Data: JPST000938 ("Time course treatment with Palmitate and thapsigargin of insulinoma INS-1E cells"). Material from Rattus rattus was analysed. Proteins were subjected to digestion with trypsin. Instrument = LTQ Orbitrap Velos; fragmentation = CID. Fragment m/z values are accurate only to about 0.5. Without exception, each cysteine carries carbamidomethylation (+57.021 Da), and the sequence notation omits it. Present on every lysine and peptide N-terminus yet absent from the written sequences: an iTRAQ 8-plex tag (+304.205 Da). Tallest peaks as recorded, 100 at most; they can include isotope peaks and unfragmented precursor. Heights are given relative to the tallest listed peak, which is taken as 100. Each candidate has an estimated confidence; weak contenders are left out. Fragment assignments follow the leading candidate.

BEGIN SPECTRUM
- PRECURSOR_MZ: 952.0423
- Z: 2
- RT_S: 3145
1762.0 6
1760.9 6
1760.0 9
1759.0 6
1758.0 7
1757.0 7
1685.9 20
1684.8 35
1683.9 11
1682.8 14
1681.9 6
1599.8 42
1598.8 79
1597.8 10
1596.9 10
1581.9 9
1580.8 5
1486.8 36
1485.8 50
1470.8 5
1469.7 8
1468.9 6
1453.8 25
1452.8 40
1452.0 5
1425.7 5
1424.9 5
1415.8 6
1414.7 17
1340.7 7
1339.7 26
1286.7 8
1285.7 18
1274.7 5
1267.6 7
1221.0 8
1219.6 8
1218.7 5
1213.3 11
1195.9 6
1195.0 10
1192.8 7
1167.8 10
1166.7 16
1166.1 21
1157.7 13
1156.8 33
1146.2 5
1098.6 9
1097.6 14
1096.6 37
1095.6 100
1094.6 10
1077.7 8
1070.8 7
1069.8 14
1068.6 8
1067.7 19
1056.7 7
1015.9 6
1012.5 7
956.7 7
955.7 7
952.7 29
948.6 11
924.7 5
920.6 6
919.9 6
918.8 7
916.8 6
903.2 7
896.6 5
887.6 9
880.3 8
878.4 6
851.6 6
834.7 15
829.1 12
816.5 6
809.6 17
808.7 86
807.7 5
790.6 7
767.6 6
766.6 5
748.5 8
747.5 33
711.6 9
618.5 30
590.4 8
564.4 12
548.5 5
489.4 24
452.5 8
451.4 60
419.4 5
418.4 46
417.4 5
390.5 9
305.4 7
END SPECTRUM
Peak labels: y1 = 451.4, y2 = 564.4, y3 = 711.6, y4 = 808.7, y5 = 955.7, y6 = 1069.8, y7 = 1156.8, y8 = 1285.7, y9 = 1414.7, y10 = 1485.8, b1 = 418.4, b2 = 489.4, b3 = 618.5, b4 = 747.5, b6 = 948.6, b7 = 1095.6, b8 = 1192.8, b9 = 1339.7, b10 = 1452.8, y4-18 = 790.6, b5-18 = 816.5, b7-18 = 1077.7, a3 = 590.4, a6 = 920.6, a10 = 1424.9, b1 isotope = 419.4, y1 isotope = 452.5, b4 isotope = 748.5, y4 isotope = 809.6, y6 isotope = 1070.8, b7 isotope = 1096.6, y7 isotope = 1157.7, y8 isotope = 1286.7, b9 isotope = 1340.7, y9 isotope = 1415.8, b10 isotope = 1453.8, y10 isotope = 1486.8
Candidates, best first:
1. IAEESNFPFIK - 0.99
Modifications: only the fixed ones; Formula: C75[13C]14H139N19[15N]2O24; Calculated mass: 1902.0712 Da; Mass error: -0.6 ppm; Matched intensity: 56%; Cleavages seen: 10 of 10; From protein: Vesicle-fusing ATPase (Nsf, Q9QUL6); Measured neutral mass: 1902.070 Da; Order not fixed by the main ion series: none